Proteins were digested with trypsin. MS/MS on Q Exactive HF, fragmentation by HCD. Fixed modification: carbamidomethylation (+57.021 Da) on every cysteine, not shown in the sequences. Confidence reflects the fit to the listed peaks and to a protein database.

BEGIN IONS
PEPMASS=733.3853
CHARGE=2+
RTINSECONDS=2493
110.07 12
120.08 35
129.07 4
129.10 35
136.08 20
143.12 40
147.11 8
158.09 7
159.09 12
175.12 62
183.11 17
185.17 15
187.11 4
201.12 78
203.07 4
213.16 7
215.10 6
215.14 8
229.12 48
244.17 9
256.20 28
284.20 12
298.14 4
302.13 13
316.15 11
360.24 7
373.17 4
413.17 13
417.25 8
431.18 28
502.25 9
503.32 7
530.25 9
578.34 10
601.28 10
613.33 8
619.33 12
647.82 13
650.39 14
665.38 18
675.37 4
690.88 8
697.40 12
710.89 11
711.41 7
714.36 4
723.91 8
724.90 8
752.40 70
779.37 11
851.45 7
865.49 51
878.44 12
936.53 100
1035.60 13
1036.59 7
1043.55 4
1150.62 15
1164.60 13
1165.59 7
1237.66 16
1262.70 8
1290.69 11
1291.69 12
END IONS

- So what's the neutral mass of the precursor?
  Multiplying (m/z − 1.00728) by 2 gives a neutral mass of 1464.756 Da.

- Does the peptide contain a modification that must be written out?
  No, there is none to report.

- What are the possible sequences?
  DLSDVALSSFAGKR
Certainty: firm

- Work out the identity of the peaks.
  120.08: Imm-F
129.07: AG internal
158.09: y1-NH3+
175.12: y1+
187.11: DV-CO internal
201.12: a2+
203.07: SD internal
215.10: DV internal
229.12: b2+
284.20: VAL internal
298.14: b3-H2O+
302.13: SDV internal
316.15: b3+
360.24: y3+
373.17: SDVA internal
413.17: b4-H2O+
431.18: b4+
502.25: a5+
530.25: b5+
578.34: y5+
601.28: b6+
619.33: y12++
665.38: y6+
714.36: b7+
752.40: y7+
865.49: y8+
936.53: y9+
1035.60: y10+
1150.62: y11+
1237.66: y12+

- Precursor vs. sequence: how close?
  The m/z should be 733.3859 in theory, so the error is -0.8 ppm.